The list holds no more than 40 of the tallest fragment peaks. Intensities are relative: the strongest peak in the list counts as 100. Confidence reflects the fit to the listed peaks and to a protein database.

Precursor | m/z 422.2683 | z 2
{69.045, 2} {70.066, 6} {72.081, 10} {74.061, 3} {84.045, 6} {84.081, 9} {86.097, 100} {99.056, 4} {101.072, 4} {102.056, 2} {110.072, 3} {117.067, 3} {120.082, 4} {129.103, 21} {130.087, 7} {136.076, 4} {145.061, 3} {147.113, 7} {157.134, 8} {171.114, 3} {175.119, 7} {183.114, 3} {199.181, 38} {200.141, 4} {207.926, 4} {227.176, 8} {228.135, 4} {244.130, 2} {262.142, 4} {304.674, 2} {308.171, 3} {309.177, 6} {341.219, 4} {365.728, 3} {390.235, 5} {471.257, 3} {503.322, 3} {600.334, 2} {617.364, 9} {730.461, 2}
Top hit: LLNLKDK (99%)
Mods: none | Monoisotopic mass: 842.5226 Da | Share of listed intensity explained: 72% | Bond coverage: 6 of 6 | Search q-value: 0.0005 | Species: Homo sapiens | Measured neutral mass: 842.522 Da | Residues whose order the peaks leave open: none
Ions assigned: 84.08 is K-NH3 immonium; 86.10 is L/I immonium; 129.10 is y1-H2O+; 130.09 is y1-NH3+; 147.11 is y1+; 199.18 is a2+; 200.14 is internal-LN-CO; 227.18 is b2+; 228.14 is internal-LN; 244.13 is y2-H2O+; 262.14 is y2+; 341.22 is b3+; 365.73 is y6++; 390.24 is y3+; 471.26 is internal-NLKD; 503.32 is y4+; 600.33 is y5-NH3+; 617.36 is y5+

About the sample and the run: Organism(s): Homo sapiens. The protease used was trypsin. Mass spectrometer Q Exactive HF, fragmentation HCD.